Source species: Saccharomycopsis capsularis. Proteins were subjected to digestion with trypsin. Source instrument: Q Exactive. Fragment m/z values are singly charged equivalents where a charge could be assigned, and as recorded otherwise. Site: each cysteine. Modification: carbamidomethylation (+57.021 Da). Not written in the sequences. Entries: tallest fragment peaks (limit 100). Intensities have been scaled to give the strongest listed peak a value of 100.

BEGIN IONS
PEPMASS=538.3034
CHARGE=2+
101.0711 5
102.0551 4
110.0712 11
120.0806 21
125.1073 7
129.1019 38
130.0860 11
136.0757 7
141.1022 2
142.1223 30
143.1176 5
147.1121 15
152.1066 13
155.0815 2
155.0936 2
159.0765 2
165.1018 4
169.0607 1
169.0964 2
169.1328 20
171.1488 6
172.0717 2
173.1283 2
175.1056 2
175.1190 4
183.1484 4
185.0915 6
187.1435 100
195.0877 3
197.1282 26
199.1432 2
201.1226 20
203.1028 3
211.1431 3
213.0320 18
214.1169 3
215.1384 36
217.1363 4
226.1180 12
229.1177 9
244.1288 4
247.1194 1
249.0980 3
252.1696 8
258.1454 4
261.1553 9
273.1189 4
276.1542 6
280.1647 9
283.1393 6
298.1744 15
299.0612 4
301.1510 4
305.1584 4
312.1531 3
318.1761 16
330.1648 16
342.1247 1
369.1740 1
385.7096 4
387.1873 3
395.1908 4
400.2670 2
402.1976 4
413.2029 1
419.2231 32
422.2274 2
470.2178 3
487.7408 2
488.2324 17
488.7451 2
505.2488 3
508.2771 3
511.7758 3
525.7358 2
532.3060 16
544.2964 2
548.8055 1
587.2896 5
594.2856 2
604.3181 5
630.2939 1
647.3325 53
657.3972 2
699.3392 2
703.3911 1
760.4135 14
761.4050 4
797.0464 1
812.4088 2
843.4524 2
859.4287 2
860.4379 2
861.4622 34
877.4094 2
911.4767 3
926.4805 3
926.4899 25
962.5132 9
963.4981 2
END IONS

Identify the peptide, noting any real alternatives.
LTTIDITGNK
Reliability: 99%

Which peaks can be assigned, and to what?
129.1019 y1-18
130.0860 y1-17
147.1121 y1
159.0765 internal TG
172.0717 internal GN
175.1056 internal TT-28
185.0915 internal TT-18
187.1435 a2
197.1282 b2-18
201.1226 internal ID-28
203.1028 internal TT
215.1384 b2
229.1177 internal ID
244.1288 y2-17
258.1454 y5-17(2+)
261.1553 y2
273.1189 internal TGN
298.1744 b3-18
301.1510 y3-17
312.1531 internal TID-18
318.1761 y3
330.1648 internal TID
387.1873 internal DITG
402.1976 y4-17
419.2231 y4
422.2274 y8-18(2+)
532.3060 y5
544.2964 b5
647.3325 y6
760.4135 y7
843.4524 y8-18
861.4622 y8
911.4767 b9-18
962.5132 y9